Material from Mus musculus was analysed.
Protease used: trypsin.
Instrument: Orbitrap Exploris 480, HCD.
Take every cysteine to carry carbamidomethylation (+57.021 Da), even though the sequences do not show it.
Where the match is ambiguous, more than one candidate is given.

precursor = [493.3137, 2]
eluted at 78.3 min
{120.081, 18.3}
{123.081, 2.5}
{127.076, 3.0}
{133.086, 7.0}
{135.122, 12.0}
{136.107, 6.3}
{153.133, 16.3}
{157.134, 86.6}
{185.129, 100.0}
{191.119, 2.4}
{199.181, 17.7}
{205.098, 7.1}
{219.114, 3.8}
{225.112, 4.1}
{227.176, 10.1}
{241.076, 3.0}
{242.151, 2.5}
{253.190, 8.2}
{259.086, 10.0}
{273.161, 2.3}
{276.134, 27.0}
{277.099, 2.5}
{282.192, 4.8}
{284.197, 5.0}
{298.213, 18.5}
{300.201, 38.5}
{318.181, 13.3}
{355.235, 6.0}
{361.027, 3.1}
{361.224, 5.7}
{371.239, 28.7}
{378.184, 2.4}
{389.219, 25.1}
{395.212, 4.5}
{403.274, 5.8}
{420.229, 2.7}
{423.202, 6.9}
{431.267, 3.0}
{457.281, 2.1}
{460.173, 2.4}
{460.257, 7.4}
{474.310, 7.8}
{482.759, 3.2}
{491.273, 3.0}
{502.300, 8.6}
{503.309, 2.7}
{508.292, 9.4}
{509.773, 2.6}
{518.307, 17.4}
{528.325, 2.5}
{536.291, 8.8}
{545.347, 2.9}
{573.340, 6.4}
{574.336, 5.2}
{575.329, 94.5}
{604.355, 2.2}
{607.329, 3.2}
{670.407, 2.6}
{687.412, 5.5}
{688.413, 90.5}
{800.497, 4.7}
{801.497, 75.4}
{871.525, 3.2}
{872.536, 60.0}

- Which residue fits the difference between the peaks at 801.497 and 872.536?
  The distance between the peaks is 71.039, which fits the residue mass of alanine (A), 71.037.

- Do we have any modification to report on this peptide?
  The answer is yes: a heavy SILAC label on K9.

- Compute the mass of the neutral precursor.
  Subtract 1.00728 from the m/z and multiply the result by 2: 984.613 Da.

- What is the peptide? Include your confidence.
  IAILGFAFK(+6)
Confidence: very strong, 99%

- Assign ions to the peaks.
  185.129  b2
575.329  y5
688.413  y6
157.134  a2
801.497  y7
872.536  y8
300.201  y2
371.239  y3
276.134  int(GFA)
389.219  int(LGFA)
298.213  b3
120.081  immonium F
199.181  int(IL-CO)
518.307  y4
153.133  y1
318.181  int(LGF)
135.122  y1-H2O
227.176  int(IL)
205.098  int(GF)
423.202  int(GFAF)
136.107  y1-NH3
355.235  int(AILG)
284.197  int(ILG)
282.192  y2-H2O
219.114  int(FA)
431.267  int(ILGF)
191.119  int(FA-CO)

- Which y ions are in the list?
  y1, y2, y3, y4, y5, y6, y7 and y8.

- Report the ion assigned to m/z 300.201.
  m/z: 300.201 | Ion: y2 | Description: the last 2 residues (FK), charge 1+